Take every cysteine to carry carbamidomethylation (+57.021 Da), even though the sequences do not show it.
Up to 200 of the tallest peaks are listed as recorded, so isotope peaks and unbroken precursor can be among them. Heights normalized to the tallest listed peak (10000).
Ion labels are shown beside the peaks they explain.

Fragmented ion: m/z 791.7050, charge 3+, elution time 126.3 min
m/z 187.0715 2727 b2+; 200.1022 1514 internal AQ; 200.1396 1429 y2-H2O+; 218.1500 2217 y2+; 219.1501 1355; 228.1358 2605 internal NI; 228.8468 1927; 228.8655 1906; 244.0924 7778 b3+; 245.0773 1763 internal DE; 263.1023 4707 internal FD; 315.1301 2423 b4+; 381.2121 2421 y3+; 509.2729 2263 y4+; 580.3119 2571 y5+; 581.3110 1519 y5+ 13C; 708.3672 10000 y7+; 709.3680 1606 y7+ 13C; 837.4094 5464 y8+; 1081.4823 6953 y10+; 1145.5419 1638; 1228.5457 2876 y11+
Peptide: DAGAQTFNINIFDEEGAAQYAK
How sure: confident, 99%
Mods: none; Elemental formula: C104H153N27O37; Monoisotopic mass: 2372.0921 Da; Mass error: +0.5 ppm; Share of listed intensity explained: 90%; Cleavages seen: 11 of 21; Source protein: Translocon-associated protein subunit delta (trap-4, Q9U238); Precursor neutral mass: 2372.093 Da; Residues the ladder does not order: D1-A2, Q5-I11, D13-E14, G16-A17, A21-K22

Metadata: Sample origin: Caenorhabditis elegans. The sample: material: whole animals, neuronal proteins labelled by TurboID; genotype: pkc-1(nj3) loss of function; pan-neuronal TurboID; time: young adult; extract: streptavidin-enriched proteins, total peptides. The protein sample was treated with trypsin for digestion. Spectra were recorded on Q Exactive HF using HCD fragmentation.